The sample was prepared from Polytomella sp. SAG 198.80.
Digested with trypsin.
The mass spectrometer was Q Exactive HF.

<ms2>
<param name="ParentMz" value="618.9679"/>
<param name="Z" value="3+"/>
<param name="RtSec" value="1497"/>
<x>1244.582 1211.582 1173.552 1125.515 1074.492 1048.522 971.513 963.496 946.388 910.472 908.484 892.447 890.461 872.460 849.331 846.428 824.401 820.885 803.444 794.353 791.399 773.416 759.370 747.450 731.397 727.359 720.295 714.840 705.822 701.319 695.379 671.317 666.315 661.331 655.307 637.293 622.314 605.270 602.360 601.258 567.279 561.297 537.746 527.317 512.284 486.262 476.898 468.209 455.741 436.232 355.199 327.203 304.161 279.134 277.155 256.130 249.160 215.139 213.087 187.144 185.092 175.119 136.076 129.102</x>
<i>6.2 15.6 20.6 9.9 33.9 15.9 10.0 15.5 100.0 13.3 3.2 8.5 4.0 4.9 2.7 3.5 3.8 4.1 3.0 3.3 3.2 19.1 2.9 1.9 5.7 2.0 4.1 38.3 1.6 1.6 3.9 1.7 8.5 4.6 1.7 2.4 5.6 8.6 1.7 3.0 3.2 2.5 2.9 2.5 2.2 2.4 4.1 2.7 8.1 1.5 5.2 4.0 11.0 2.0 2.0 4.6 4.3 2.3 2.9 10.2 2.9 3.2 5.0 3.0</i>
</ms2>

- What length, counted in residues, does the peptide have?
  A total of 16 residues.

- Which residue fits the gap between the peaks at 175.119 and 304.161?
  The step is 129.042; glutamate (E) has residue mass 129.043 and matches it.

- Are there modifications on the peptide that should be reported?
  The answer is no.

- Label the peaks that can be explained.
  175.119: y1
185.092: int(PS)
187.144: a2
213.087: int(PD)
215.139: b2
256.130: int(PSA)
304.161: y2
355.199: int(KPE)
468.209: int(PDPSA)
537.746: y8++
567.279: int(PDPSAV)
605.270: y4
666.315: y11++
714.840: y12++
720.295: y5
820.885: y14++
849.331: y6
946.388: y7
1074.492: y8
1173.552: y9
1244.582: y10

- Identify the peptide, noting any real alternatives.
  TIPDPSAVKPEDWDER [confident, 99%]

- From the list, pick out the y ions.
  y1, y2, y4, y5, y6, y7, y8, y9, y10, y11, y12 and y14.

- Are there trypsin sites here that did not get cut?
  No missed sites.

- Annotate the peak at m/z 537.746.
  Peak m/z 537.746 -> y8++: the last 8 residues (KPEDWDER), charge 2+.